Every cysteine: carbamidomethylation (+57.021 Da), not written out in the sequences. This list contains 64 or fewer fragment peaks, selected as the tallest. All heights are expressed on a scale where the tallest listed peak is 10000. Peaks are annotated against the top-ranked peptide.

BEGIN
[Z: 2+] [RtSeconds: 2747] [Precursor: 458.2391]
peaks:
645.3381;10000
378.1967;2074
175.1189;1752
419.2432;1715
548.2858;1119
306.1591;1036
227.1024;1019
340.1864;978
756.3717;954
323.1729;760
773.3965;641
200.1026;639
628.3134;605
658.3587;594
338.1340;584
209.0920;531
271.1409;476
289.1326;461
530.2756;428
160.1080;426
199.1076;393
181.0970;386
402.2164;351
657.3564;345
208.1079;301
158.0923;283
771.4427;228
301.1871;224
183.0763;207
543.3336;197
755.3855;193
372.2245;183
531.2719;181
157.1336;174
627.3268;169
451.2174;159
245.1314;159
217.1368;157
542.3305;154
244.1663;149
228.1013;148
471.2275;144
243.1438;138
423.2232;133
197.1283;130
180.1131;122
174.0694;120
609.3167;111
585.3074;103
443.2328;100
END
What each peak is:
- y1-NH3, 158.0923
- y1, 175.1189
- internal PE-CO, 199.1076
- internal AQ, 200.1026
- internal PE-H2O, 209.0920
- internal LM-CO, 217.1368
- internal PE, 227.1024
- a3, 243.1438
- internal LM, 245.1314
- b3, 271.1409
- y2-NH3, 289.1326
- y2, 306.1591
- y5++, 323.1729
- internal PEL, 340.1864
- y6-H2O++, 378.1967
- y3-NH3, 402.2164
- y3, 419.2432
- internal PELM, 471.2275
- y4-H2O, 530.2756
- y4, 548.2858
- y5-H2O, 627.3268
- y5-NH3, 628.3134
- y5, 645.3381
- y6-H2O, 755.3855
- y6-NH3, 756.3717
- y6, 773.3965
Assignment: AAQPELMR 99%
PTMs: none
Explained intensity: 83%
Organism: Ruegeria pomeroyi
Measured neutral mass: 914.464 Da
Stretches of unproven order: none

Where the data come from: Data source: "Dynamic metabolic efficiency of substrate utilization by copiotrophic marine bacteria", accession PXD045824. Species listed for the study: Alteromonas macleodii and Ruegeria pomeroyi DSS-3. Proteolysis was carried out with trypsin. Measurements were performed with Orbitrap Fusion as the instrument.